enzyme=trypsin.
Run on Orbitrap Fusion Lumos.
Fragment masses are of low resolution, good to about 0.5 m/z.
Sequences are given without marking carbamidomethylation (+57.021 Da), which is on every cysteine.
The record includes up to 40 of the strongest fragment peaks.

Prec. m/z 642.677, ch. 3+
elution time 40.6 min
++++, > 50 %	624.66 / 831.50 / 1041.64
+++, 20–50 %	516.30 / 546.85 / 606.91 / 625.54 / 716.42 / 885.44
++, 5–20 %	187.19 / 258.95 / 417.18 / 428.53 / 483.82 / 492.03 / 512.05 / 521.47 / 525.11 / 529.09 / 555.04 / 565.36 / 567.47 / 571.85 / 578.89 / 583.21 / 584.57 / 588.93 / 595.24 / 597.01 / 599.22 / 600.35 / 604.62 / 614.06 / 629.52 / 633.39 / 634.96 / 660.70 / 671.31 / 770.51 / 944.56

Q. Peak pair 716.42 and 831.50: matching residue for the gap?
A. The gap amounts to 115.08; the matching residue is aspartate (D) at residue mass 115.03.

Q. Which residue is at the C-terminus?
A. R, arginine.

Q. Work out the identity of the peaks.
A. 831.50 = y7, 1041.64 = y9, 516.30 = y4, 716.42 = y6, 885.44 = b9, 258.95 = y4 2+, 521.47 = y9 2+, 583.21 = b6-NH3, 578.89 = y10 2+, 944.56 = y8, 600.35 = b6, 417.18 = y3, 770.51 = b8, 597.01 = b12-H2O 2+, 629.52 = y5, 492.03 = b10 2+, 187.19 = a2

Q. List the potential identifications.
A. TLAENAGLDPIDSLVELR
Confidence: firm
Close rivals: none close